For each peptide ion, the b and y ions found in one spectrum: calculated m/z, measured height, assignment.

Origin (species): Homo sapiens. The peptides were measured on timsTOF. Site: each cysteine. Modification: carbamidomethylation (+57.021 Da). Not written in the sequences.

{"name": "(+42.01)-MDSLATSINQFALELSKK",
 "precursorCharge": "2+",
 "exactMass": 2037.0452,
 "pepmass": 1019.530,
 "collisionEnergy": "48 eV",
 "mz_array": [362.240, 376.117, 489.201, 560.238, 604.366, 661.286, 717.451, 788.488, 935.556, 1063.615, 1177.658, 1377.774, 1478.821, 1549.858],
 "intensity_array": [999, 776, 280, 783, 388, 302, 295, 575, 568, 855, 496, 388, 575, 295],
 "label": ["y3", "b3", "b4", "b5", "y5", "b6", "y6", "y7", "y8", "y9", "y10", "y12", "y13", "y14"]}

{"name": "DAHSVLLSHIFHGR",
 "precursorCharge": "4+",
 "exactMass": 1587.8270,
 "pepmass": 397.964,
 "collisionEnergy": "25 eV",
 "mz_array": [232.140, 369.199, 383.709, 411.162, 427.225, 480.749, 483.767, 510.231, 516.268, 623.315, 629.352, 766.411],
 "intensity_array": [408, 628, 641, 289, 396, 408, 936, 182, 999, 459, 471, 371],
 "label": ["y2", "y3", "y6++", "b4", "y7++", "b9++", "y8++", "b5", "y4", "b6", "y5", "y6"]}

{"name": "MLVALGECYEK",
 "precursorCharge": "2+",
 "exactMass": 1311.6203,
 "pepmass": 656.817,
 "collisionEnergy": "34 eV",
 "mz_array": [245.132, 344.200, 415.237, 439.219, 528.321, 585.343, 599.249, 714.385, 728.292, 785.313, 874.416, 898.398, 969.435, 1068.503, 1181.587],
 "intensity_array": [251, 176, 194, 248, 143, 131, 161, 135, 164, 999, 49, 414, 278, 283, 131],
 "label": ["b2", "b3", "b4", "y3", "b5", "b6", "y4", "b7", "y5", "y6", "b8", "y7", "y8", "y9", "y10"]}

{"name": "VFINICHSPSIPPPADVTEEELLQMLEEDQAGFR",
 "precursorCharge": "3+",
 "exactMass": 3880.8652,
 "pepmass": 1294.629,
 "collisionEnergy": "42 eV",
 "mz_array": [322.187, 379.209, 450.246, 578.305, 587.355, 693.331, 822.374, 884.445, 951.417, 1019.475, 1038.017, 1167.060, 1259.094, 1268.646, 1280.144, 1307.621, 1323.600, 1344.173, 1530.756, 1595.278],
 "intensity_array": [631, 680, 552, 294, 239, 417, 362, 306, 435, 215, 264, 331, 576, 319, 999, 411, 398, 392, 362, 257],
 "label": ["y2", "y3", "y4", "y5", "b5", "y6", "y7", "b7", "y8", "y17++", "b19++", "b21++", "y22++", "b11", "b23++", "y23++", "y11", "b24++", "b27++", "b28++"]}

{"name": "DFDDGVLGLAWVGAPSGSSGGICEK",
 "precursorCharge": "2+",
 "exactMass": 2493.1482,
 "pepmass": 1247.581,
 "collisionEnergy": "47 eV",
 "mz_array": [276.155, 436.186, 549.270, 550.178, 606.292, 649.246, 663.313, 750.345, 762.330, 819.352, 837.377, 894.399, 932.436, 981.431, 1003.473, 1078.483, 1149.521, 1189.552, 1206.542, 1288.621, 1305.610, 1416.679, 1491.690, 1562.727],
 "intensity_array": [437, 631, 319, 262, 213, 289, 338, 319, 999, 118, 388, 239, 308, 129, 528, 388, 182, 292, 376, 182, 87, 262, 179, 315],
 "label": ["y2", "y3", "y4", "b5", "y5", "b6", "y6", "y7", "b7", "b8", "y8", "y9", "b9", "y10", "b10", "y11", "y12", "b11", "y13", "b12", "y14", "b14", "y15", "y16"]}

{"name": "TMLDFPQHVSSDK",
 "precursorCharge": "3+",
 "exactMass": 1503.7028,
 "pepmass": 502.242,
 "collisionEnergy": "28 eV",
 "mz_array": [233.095, 262.140, 336.669, 349.172, 400.698, 436.204, 449.225, 522.759, 535.260, 535.272, 580.273, 636.815, 672.331, 702.335, 800.390, 897.442, 1044.511, 1159.538, 1272.622],
 "intensity_array": [321, 346, 402, 530, 576, 374, 459, 530, 272, 328, 254, 999, 148, 265, 169, 325, 191, 191, 169],
 "label": ["b2", "y2", "y6++", "y3", "y7++", "y4", "y8++", "y9++", "b9++", "y5", "y10++", "y11++", "y6", "y12++", "y7", "y8", "y9", "y10", "y11"]}